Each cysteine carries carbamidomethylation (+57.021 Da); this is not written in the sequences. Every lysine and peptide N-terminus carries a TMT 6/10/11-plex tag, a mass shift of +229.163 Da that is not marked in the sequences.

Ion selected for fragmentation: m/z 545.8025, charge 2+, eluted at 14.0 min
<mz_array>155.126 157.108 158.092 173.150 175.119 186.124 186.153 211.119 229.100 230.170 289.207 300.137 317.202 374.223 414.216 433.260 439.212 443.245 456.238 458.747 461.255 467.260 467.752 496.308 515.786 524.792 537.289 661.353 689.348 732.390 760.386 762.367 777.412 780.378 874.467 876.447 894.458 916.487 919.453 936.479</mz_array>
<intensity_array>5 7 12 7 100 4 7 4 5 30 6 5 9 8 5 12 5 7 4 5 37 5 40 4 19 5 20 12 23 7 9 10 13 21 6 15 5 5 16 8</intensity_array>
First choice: SGSPMARR
Confidence in the match: 99%
Lower-ranked matches: none
Formula: C41[13C]4H80N15[15N]O13S | Precursor mass error: -1.1 ppm | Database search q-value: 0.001 | Protein's organism: Mus musculus | Order taken from the database: P4-M5
Interpreted peaks: [(175.119, "y1"), (317.202, "b1"), (374.223, "b2"), (461.255, "b3"), (689.348, "b5"), (760.386, "b6"), (916.487, "b7"), (458.747, "b7++"), (157.108, "y1-H2O"), (158.092, "y1-NH3"), (443.245, "b3-H2O"), (289.207, "a1"), (433.260, "a3"), (661.353, "a5"), (732.390, "a6"), (537.289, "p-NH3++"), (229.100, "int(PM)"), (300.137, "int(PMA)"), (456.238, "int(PMAR)"), (230.170, "cleaved tag")]

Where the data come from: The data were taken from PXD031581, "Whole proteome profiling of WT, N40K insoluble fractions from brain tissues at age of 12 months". Material from Mus musculus was analysed. Conditions of this sample: run type: fraction series; material: hippocampus; time: 12 months of age; extract: RIPA-insoluble fraction (8 M urea, 2% SDS); tmt mix: wild type and N40K transgenic; fraction: 33. The proteins had been digested by trypsin. Peptides were fragmented with HCD and the spectra were recorded on Q Exactive HF.